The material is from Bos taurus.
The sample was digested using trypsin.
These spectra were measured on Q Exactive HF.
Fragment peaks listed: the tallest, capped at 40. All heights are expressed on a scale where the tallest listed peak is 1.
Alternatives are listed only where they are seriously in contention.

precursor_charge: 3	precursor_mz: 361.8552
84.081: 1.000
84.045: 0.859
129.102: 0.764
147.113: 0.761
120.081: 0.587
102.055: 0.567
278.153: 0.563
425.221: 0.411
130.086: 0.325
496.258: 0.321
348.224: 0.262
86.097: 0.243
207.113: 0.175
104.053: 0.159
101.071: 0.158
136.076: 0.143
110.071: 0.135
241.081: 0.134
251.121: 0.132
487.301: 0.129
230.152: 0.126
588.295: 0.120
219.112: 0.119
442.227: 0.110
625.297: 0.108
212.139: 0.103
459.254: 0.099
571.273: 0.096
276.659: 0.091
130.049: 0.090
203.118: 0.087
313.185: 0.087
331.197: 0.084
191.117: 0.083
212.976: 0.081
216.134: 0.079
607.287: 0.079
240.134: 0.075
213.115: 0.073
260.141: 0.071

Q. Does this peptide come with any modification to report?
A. No modification to report.

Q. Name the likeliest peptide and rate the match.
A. KTTQEAFMK, confident, 99%

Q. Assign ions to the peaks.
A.
E-H2O immonium 84.045
K-NH3 immonium 84.081
Q immonium 101.071
E immonium 102.055
M immonium 104.053
F immonium 120.081
y1-H2O 129.102
y1-NH3 130.086
y1 147.113
AF-CO internal 191.117
b2-H2O 212.139
y3(2+) 213.115
AF internal 219.112
b2 230.152
y2-H2O 260.141
y2 278.153
b3-H2O 313.185
b3 331.197
y3 425.221
b4-NH3 442.227
b4 459.254
y4 496.258
b5-NH3 571.273
b5 588.295
y5-H2O 607.287
y5 625.297

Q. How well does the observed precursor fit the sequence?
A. The m/z calculates to 361.8550, so the error is +0.7 ppm.